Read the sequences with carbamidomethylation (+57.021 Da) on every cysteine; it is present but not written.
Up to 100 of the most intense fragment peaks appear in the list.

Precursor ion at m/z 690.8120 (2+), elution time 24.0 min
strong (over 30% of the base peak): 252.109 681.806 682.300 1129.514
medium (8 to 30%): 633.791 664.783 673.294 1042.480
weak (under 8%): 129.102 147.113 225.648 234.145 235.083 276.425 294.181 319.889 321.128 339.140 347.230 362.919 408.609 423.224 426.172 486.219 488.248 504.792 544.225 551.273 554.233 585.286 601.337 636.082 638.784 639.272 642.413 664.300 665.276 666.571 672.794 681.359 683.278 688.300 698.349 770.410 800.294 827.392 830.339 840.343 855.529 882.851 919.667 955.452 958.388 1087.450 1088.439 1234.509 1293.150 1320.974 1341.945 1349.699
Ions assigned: 147.113 = y1, 294.181 = y2, 423.224 = y3, 698.349 = y5, 827.392 = y6, 955.452 = y7, 1042.480 = y8, 1129.514 = y9, 633.791 = y10^2, 252.109 = b2, 339.140 = b3, 426.172 = b4, 554.233 = b5, 683.278 = b6, 830.339 = b7, 958.388 = b8, 1087.450 = b9, 544.225 = b9^2, 1234.509 = b10, 129.102 = y1-H2O, 235.083 = b2-NH3, 321.128 = b3-H2O, 681.806 = precursor-H2O^2, 682.300 = precursor-NH3^2
Peptide call: NHSSQEFQEFK
Confidence: secure, 99%
Modifications: none | Calculated mass: 1379.6106 Da | Precursor mass error: -0.8 ppm | Matched intensity: 77% | Cleavages seen: 10 of 10 | Order not fixed by the main ion series: none

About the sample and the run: Conditions of this sample: run type: standard. Fragmentation technique: HCD. Source: synthetic peptides.